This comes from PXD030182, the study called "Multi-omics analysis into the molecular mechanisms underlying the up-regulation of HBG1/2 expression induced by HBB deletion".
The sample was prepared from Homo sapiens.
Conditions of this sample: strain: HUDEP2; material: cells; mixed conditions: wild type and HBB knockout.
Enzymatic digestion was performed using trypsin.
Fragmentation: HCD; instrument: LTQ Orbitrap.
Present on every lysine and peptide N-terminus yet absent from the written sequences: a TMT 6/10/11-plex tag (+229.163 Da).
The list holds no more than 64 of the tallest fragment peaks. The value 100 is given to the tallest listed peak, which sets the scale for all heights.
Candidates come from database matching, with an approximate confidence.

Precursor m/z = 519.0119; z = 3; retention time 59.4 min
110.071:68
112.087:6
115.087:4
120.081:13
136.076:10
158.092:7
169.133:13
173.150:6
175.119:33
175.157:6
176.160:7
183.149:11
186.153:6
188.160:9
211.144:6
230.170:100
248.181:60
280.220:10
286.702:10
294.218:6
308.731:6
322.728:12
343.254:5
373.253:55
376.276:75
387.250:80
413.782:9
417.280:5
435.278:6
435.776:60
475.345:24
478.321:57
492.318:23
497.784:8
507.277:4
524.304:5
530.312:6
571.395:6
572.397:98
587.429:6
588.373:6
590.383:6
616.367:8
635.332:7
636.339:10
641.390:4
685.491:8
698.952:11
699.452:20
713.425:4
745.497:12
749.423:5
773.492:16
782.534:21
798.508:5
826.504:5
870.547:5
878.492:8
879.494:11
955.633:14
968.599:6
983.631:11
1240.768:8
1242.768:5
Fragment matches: 183.149: PL-CO internal | 211.144: PL internal | 230.170: whole tag | 286.702: y(3)++ | 294.218: b(1)++ | 322.728: b(2)++ | 376.276: y(1) | 387.250: b(3)++ | 435.776: b(4)++ | 475.345: y(2) | 492.318: b(5)++ | 572.397: y(3) | 587.429: b(1) | 590.383: b(7)++ | 745.497: a(3) | 773.492: b(3) | 782.534: y(5) | 870.547: b(4) | 955.633: a(5) | 968.599: y(7) | 983.631: b(5)
Suggested sequence: KGEPLPVK
Est. probability: 99%
PTMs: only the fixed ones
Elemental formula: C64[13C]12H130N13[15N]3O17
Explained intensity: 52%
Bond coverage: 7 of 7
Residues whose order the peaks leave open: none